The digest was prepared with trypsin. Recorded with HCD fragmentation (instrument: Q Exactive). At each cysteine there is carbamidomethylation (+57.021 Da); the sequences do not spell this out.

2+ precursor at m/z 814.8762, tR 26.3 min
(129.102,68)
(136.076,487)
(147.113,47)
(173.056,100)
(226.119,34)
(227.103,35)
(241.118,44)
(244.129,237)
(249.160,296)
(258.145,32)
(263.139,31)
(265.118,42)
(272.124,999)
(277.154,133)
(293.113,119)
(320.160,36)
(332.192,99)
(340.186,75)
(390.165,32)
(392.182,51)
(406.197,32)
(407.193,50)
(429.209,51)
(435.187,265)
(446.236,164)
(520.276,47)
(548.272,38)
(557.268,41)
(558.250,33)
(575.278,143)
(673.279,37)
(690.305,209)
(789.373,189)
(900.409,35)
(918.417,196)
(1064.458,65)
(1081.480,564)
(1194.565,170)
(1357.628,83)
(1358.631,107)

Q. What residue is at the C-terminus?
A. Lysine, i.e. K.

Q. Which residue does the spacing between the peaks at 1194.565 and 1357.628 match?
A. Gap of 163.063 observed, consistent with residue mass 163.063 for tyrosine (Y).

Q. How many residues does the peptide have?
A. Length: 14 residues.

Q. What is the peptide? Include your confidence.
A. DGVYIYEIDENGNK, 0.99

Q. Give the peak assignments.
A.
129.102 → y1-H2O
136.076 → imm(Y)
147.113 → y1
173.056 → b2
244.129 → a3
249.160 → int(YI-CO)
263.139 → int(VY)
265.118 → int(YE-CO)
272.124 → b3
277.154 → int(YI)
293.113 → int(YE)
320.160 → int(GVY)
406.197 → int(IYE)
407.193 → a4
435.187 → b4
520.276 → a5
548.272 → b5
789.373 → y7
900.409 → y8-H2O
918.417 → y8
1064.458 → y9-NH3
1081.480 → y9
1194.565 → y10
1357.628 → y11
1358.631 → y11+i

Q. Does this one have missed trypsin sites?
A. No missed cleavages.